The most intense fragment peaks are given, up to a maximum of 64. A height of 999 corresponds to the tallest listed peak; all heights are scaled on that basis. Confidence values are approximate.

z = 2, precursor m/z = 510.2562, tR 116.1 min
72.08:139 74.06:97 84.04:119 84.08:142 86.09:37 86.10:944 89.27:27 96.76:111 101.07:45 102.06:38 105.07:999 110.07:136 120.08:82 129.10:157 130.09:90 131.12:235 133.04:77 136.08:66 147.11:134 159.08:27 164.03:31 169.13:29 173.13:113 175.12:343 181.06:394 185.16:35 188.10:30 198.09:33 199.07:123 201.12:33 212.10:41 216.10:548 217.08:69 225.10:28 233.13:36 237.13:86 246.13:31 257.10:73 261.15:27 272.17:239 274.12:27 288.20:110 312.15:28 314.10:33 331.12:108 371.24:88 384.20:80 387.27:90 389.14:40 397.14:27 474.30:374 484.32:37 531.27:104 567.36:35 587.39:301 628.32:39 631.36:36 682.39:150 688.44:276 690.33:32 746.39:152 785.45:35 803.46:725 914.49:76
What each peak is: y1 175.12, y2 272.17, y3 371.24, y4 484.32, y5 631.36, y6 746.39, b2 274.12, b3 389.14, y5-CH4SO 567.36, y6-CH4SO 682.39, a2 246.13, imm. V 72.08, imm. L/I 86.10, imm. C(cam) 133.04
Suggested sequence: LC(cam)DM(ox)IVPR (prob. 99%)
Modifications: carbamidomethylation on C2 and oxidation on M4
Chemical formula: C42H74N12O13S2
Calculated monoisotopic mass: 1018.4940 Da
Error: +3.8 ppm
Share of listed intensity explained: 26%
Cleavages seen: 6 of 7
Precursor neutral mass: 1018.498 Da
Residues whose order the peaks leave open: L1-C2
Likely also present: SQDTLSVIR, charge 2, m/z 509.78; its peaks: b2 216.10, y2 288.20, b3 331.12, y3 387.27, y4 474.30, y5 587.39, y6 688.44, y7 803.46

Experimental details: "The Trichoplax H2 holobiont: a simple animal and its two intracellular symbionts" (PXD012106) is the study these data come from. The biological material was derived from Trichoplax sp. H2. Experimental condition: material: whole animals. The digesting enzyme was trypsin. Instrument used: Q Exactive. Fragmentation used: HCD.